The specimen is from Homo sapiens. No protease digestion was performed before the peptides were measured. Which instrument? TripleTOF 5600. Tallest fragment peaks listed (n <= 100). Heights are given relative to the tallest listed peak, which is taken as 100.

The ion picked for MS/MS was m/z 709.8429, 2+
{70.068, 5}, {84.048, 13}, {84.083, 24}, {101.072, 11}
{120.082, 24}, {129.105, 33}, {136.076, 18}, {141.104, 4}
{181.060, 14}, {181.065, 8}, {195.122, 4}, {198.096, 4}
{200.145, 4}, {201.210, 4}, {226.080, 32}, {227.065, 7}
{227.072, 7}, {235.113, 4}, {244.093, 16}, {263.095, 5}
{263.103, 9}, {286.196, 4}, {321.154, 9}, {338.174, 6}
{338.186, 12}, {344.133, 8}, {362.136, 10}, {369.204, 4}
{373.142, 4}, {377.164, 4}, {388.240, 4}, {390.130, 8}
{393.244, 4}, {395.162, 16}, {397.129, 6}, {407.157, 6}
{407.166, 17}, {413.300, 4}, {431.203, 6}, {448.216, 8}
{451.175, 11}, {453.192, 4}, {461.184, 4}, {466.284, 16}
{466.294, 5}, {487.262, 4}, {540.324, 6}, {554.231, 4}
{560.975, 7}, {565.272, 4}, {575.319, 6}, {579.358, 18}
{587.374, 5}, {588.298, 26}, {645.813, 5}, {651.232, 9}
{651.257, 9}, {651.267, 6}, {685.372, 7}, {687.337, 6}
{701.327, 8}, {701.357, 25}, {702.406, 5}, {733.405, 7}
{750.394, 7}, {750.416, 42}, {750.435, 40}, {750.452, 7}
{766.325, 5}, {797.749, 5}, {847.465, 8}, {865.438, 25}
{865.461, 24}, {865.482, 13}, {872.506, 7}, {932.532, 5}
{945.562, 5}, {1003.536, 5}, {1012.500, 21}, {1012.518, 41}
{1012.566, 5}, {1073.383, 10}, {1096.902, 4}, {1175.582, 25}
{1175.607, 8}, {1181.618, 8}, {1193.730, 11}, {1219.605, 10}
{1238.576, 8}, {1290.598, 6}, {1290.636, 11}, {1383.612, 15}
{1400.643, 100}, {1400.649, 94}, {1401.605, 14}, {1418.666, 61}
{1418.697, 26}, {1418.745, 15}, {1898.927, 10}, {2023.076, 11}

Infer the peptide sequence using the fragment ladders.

Precursor at m/z 709.8429 and 2+, hence neutral mass 1417.671 Da.

y series, C-terminal residue first, counted from water plus a proton (19.018):
y2 338.186: +319.168 = a gap consistent with R + Y
y3 466.284: +128.098 = K
y4 579.358: +113.074 = L/I
y6 750.435: +171.077 = a gap consistent with G + N
y7 865.461: +115.026 = D
y8 1012.518: +147.057 = F
y9 1175.582: +163.064 = Y
y10 1290.598: +115.016 = D
From: last y ion; to: whole peptide (MH+); difference: 128.08 = Q

b series, read from the N-terminus, starting from a proton (1.007):
b2 244.093: +243.086 = a gap consistent with D + Q, or E + N, or G + W
b3 407.157: +163.064 = Y
b4 554.231: +147.074 = F

Putting the steps together: QDYFD<gap 171.077>LK<gap 319.168>. This is not a full sequence. Each L may be isoleucine.

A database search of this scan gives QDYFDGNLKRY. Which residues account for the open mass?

171.077 = GN (calculated 171.064)
319.168 = RY (calculated 319.164)
The whole peptide comes to 1417.663 Da, against 1417.671 measured.

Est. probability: 99%
Assigned peaks:
1418.67: prec
1012.52: y8
750.44: y6
226.08: b2-H2O
588.30: y9++
1175.58: y9
865.46: y7
120.08: Imm-F
579.36: y4
136.08: Imm-Y
466.28: y3
244.09: b2
338.19: y2
101.07: a1
1219.61: b10-H2O
321.15: y2-NH3
651.23: b5-H2O
390.13: b3-NH3
701.33: prec-NH3++
733.41: y6-NH3
227.07: b2-NH3
407.16: b3
1290.60: y10
645.81: y10++
554.23: b4